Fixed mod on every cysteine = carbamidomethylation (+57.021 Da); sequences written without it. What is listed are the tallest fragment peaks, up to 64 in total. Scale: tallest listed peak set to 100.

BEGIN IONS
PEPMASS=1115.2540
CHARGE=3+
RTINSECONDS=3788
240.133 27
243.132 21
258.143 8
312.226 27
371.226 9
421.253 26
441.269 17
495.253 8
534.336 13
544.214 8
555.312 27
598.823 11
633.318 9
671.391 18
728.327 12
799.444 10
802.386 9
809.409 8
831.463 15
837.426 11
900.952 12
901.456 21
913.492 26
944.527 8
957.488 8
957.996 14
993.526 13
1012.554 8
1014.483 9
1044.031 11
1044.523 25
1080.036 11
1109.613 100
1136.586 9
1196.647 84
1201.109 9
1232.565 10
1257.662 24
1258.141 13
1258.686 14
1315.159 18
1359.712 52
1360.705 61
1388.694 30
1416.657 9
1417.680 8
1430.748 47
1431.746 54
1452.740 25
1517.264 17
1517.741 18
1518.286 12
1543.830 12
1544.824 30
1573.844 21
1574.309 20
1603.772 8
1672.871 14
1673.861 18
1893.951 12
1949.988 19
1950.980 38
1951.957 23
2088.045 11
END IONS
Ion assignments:
  421.253 y3
  534.336 y4
  671.391 y5
  799.444 y6
  913.492 y7
  1012.554 y8
  1109.613 y9
  555.312 y9++
  1196.647 y10
  598.823 y10++
  1359.712 y11
  1430.748 y12
  1543.830 y13
  1672.871 y14
  1949.988 y17
  1044.031 y18++
  312.226 b3
  441.269 b4
  831.463 b7
  944.527 b8
  900.952 b16++
  957.488 b17++
  240.133 int(EK-H2O)
  243.132 int(LE)
  258.143 int(EK)
  371.226 int(LEK)
  901.456 b16++ isotope
  957.996 b17++ isotope
  1360.705 y11 isotope
  1431.746 y12 isotope
  1673.861 y14 isotope
  1950.980 y17 isotope
Peptide candidates:
  VVLEKFDIELAHGGYELAYSPVNQHIFVR (near certain)
Molecular formula: C156H235N39O43
Calculated mass: 3342.7401 Da
Mass error: +0.0 ppm
Backbone bonds with an ion: 18 of 28
Protein: Iron starvation induced protein (ISIP1, B7GA90)
Protein's organism: Phaeodactylum tricornutum
Precursor neutral mass: 3342.740 Da
Stretches of unproven order: V1-L3, K5-D7, E9-A11, G13-Y15, F27-R29

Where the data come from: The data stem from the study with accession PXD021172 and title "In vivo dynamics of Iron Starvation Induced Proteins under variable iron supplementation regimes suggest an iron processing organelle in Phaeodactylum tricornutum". This one is from Phaeodactylum tricornutum. Experimental condition: material: cells. Enzyme: trypsin. The spectra were recorded on Q Exactive Plus.